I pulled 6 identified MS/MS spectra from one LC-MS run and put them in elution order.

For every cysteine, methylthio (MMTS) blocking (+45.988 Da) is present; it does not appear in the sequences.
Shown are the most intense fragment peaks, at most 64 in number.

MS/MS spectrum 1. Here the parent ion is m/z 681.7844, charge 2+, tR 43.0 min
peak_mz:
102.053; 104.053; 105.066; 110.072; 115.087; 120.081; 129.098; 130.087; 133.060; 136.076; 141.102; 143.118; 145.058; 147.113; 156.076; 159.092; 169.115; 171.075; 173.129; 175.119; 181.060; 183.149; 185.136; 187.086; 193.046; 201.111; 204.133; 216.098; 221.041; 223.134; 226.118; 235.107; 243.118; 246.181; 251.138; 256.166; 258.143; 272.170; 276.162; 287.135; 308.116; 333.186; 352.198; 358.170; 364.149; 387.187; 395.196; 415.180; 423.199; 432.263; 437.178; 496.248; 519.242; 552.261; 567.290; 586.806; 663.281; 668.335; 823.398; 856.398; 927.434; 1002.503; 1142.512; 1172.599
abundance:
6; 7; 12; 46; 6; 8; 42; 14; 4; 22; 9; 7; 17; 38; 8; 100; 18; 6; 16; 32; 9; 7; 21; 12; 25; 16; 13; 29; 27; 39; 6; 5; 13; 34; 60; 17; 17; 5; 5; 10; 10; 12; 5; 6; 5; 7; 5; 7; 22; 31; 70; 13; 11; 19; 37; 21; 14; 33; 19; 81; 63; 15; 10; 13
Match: CASQAGMTAYGTR (prob. 99%)
Peak identities:
- 175.119: y1
- 276.162: y2
- 333.186: y3
- 496.248: y4
- 567.290: y5
- 668.335: y6
- 856.398: y8
- 927.434: y9
- 1142.512: y11
- 221.041: b2
- 519.242: y10-18(2+)
- 193.046: a2
- 287.135: int. ASQ
- 358.170: int. ASQA
- 104.053: immonium M
- 136.076: immonium Y

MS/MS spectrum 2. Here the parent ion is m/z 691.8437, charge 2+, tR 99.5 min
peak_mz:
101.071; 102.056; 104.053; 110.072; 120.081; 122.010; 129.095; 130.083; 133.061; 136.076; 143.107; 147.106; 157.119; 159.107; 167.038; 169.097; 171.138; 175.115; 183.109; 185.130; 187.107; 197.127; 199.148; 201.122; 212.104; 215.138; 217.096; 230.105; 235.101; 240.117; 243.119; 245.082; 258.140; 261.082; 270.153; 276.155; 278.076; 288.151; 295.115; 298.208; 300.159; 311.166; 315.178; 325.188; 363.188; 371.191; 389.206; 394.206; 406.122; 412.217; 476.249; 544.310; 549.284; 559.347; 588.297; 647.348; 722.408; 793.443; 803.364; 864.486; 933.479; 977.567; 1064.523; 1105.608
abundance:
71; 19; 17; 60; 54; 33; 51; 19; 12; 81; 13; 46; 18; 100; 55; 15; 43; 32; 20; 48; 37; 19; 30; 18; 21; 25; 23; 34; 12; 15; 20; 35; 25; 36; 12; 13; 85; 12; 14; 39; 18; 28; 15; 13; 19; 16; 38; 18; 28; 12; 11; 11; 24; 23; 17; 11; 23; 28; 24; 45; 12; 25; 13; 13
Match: CQQLAAYGILEK (prob. 99%)
Peak identities:
- 276.155: y2
- 559.347: y5
- 722.408: y6
- 793.443: y7
- 864.486: y8
- 977.567: y9
- 1105.608: y10
- 406.122: b3
- 258.140: y2-18
- 544.310: y10-18(2+)
- 122.010: a1
- 101.071: immonium Q
- 102.056: immonium E
- 136.076: immonium Y

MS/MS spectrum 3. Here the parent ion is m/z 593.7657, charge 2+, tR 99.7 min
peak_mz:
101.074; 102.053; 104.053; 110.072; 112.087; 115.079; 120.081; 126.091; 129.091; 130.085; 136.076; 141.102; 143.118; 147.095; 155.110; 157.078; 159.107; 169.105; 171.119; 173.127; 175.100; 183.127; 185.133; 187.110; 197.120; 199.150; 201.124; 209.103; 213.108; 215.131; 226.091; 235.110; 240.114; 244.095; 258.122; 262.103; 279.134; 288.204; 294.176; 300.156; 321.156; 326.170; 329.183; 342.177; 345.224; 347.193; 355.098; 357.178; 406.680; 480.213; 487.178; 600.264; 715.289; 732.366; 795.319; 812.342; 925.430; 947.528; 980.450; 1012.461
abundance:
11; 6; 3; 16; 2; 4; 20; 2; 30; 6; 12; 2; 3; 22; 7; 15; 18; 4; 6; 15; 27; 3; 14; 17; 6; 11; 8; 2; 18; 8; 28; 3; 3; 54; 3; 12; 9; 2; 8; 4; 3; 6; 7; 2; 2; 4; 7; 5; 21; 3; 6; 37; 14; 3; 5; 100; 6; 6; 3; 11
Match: SSSLPDICYR (prob. 99%)
Peak identities:
- 487.178: y3
- 600.264: y4
- 715.289: y5
- 812.342: y6
- 406.680: y6(2+)
- 925.430: y7
- 1012.461: y8
- 262.103: b3
- 321.156: y2-17
- 795.319: y6-17
- 244.095: b3-18
- 357.178: b4-18
- 173.127: int. SL-28
- 201.124: int. SL
- 326.170: int. LPD
- 112.087: immonium R-17
- 136.076: immonium Y

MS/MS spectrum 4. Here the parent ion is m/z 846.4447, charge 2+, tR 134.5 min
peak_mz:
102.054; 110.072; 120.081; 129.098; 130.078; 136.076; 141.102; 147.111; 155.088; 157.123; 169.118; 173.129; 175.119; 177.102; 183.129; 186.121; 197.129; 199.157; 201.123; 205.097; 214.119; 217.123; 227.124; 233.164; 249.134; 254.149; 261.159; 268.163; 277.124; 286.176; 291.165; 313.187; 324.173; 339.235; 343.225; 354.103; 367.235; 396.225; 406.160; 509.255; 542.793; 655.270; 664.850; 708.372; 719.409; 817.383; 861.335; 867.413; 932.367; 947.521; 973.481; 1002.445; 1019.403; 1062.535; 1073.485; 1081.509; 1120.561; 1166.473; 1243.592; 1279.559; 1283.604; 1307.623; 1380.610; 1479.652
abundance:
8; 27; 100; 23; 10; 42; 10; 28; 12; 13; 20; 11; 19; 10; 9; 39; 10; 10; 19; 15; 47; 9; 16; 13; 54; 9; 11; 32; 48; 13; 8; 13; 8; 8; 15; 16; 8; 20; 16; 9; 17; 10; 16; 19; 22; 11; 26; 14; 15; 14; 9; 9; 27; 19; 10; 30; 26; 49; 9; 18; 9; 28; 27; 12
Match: YISPFHDIPLFAGSK (prob. 99%)
Peak identities:
- 147.111: y1
- 291.165: y3
- 719.409: y7
- 947.521: y9
- 542.793: y10(2+)
- 664.850: y12(2+)
- 708.372: y13(2+)
- 973.481: b8
- 110.072: immonium H
- 120.081: immonium F
- 136.076: immonium Y

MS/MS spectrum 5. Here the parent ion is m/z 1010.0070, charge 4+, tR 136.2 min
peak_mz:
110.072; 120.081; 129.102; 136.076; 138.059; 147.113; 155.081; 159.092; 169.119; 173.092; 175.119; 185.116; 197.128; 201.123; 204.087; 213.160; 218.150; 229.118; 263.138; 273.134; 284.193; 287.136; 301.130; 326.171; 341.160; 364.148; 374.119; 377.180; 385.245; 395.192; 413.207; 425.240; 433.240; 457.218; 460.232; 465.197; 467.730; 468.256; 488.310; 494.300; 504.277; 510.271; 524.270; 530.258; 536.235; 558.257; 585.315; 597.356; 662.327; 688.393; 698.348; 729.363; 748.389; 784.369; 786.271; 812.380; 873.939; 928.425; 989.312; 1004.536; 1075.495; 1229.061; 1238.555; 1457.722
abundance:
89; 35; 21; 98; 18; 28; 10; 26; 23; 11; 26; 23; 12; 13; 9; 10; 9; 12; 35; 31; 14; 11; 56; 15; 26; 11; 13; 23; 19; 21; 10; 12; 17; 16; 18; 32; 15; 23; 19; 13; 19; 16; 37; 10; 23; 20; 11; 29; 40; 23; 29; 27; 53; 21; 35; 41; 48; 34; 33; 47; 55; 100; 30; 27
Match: HYGVKPHDIFEANDLFENTNHTQVQSTLIALASQAK (prob. 90%)
Peak identities:
- 147.113: y1
- 218.150: y2
- 433.240: y4
- 504.277: y5
- 688.393: y7
- 301.130: b2
- 457.218: b4
- 585.315: b5
- 467.730: b8(2+)
- 524.270: b9(2+)
- 662.327: b11(2+)
- 812.380: b14(2+)
- 129.102: y1-18
- 201.123: y2-17
- 1004.536: y19-17(2+)
- 273.134: a2
- 287.136: int. ASQ
- 110.072: immonium H
- 120.081: immonium F
- 136.076: immonium Y

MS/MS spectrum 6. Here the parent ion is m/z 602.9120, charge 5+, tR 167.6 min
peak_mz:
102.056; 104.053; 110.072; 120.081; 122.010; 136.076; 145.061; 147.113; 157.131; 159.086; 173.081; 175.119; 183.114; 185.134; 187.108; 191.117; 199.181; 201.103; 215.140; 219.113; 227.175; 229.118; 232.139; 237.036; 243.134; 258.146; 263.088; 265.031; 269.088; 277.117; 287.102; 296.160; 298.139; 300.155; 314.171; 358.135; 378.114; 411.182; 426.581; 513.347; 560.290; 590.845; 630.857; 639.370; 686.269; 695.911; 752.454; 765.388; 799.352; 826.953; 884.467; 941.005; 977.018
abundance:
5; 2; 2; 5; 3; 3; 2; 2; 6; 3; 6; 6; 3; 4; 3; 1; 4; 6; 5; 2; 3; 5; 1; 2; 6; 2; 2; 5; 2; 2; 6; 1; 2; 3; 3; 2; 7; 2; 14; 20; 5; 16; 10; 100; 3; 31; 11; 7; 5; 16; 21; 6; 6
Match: DGNASGTTLLEALDCILPPTRPTDKPLR (prob. 90%)
Peak identities:
- 175.119: y1
- 513.347: y4
- 590.845: y10(2+)
- 639.370: y11(2+)
- 426.581: y11(3+)
- 695.911: y12(2+)
- 752.454: y13(2+)
- 826.953: y14(2+)
- 884.467: y15(2+)
- 941.005: y16(2+)
- 287.102: b3
- 358.135: b4
- 630.857: y11-17(2+)
- 269.088: b3-18
- 686.269: b8-18
- 799.352: b9-18
- 145.061: a2
- 199.181: int. LL-28
- 215.140: int. TL
- 227.175: int. LL
- 229.118: int. LD
- 237.036: int. DC-28
- 243.134: int. LE
- 263.088: int. CI
- 265.031: int. DC
- 296.160: int. PPT
- 300.155: int. ALD
- 314.171: int. LEA
- 378.114: int. LDC
- 102.056: immonium E

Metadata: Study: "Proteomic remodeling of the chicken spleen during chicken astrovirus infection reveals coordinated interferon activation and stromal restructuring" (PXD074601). The sample was taken from Gallus gallus. The study asks how chicken astrovirus infection, linked to white chick syndrome, changes the spleen proteome. Twenty-one-day-old specific-pathogen-free White Leghorn chickens were orally infected with the virus or given PBS, and spleens taken 4 days later were compared by label-free quantitative proteomics and integrated with earlier RNA-seq data. Sample conditions: strain: specific-pathogen-free White Leghorn; material: spleen; time: 4 days post-infection. The digesting enzyme was trypsin. Mass spectrometer used: Q Exactive.